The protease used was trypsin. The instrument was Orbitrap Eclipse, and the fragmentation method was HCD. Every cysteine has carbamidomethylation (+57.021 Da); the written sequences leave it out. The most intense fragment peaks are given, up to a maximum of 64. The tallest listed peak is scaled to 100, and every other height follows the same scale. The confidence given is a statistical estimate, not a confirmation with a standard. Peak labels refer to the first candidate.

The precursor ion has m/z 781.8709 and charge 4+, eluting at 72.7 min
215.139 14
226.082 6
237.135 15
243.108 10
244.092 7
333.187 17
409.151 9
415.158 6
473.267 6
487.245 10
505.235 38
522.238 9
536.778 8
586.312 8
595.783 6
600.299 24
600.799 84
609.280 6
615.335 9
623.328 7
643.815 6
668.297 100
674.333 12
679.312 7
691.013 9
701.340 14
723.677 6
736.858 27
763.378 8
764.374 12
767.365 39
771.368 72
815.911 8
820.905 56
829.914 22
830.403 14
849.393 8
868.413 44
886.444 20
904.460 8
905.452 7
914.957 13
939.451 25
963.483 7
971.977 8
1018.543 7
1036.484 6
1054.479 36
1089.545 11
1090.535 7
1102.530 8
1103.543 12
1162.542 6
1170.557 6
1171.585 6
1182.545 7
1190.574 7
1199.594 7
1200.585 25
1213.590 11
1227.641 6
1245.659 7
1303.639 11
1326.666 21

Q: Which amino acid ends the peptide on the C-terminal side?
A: Arginine (R).

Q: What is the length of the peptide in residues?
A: The peptide is 31 residues long.

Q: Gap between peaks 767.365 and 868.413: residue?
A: For a gap of 101.048, the match is threonine (T), with residue mass 101.048.

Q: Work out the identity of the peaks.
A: 237.135 (int. VH), 243.108 (int. NQ), 244.092 (int. QD), 333.187 (y3), 415.158 (int. GNQD), 487.245 (b10^2), 505.235 (y5), 536.778 (b11^2), 586.312 (b12^2), 668.297 (y6), 691.013 (b21^3), 701.340 (b14^2), 736.858 (b15^2), 767.365 (y7), 771.368 (b16-18^2), 820.905 (b17-18^2), 829.914 (b17^2), 830.403 (y24^3), 868.413 (y8), 886.444 (b18^2), 914.957 (b19^2), 939.451 (y9), 971.977 (b20^2), 1054.479 (y10), 1170.557 (b24-18^2), 1182.545 (y11)

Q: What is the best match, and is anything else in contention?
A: ALAGEGHTVHVVDDASVLGNQDATVYGDSAR (90%)

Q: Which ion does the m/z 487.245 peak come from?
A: The ion b10^2 accounts for m/z 487.245: the first 10 residues (ALAGEGHTVH), charge 2+.

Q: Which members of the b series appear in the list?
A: b10, b11, b12, b14, b15, b17, b18, b19, b20 and b21.

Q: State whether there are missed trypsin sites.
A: It has none.

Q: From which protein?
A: Protein KTI12 homolog (Kti12, A0A9J7JHG6), residues 48 to 78 (other genes whose proteins hold it: 1).